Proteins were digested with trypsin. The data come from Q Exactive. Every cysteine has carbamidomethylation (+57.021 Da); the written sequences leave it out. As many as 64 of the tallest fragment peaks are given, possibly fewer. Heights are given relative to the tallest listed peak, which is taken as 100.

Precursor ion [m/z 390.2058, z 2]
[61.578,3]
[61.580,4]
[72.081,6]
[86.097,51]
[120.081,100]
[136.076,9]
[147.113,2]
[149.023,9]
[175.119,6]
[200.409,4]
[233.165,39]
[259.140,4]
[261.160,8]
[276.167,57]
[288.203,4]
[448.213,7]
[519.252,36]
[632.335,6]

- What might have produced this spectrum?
  FLAGDTR
Confidence: confident, 99%

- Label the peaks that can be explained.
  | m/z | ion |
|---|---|
| 86.097 | imm. L/I |
| 120.081 | imm. F |
| 175.119 | y(1) |
| 233.165 | a(2) |
| 259.140 | y(2)-NH3 |
| 261.160 | b(2) |
| 276.167 | y(2) |
| 448.213 | y(4) |
| 519.252 | y(5) |
| 632.335 | y(6) |

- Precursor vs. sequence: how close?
  Theoretical m/z 390.2060; mass error -0.4 ppm.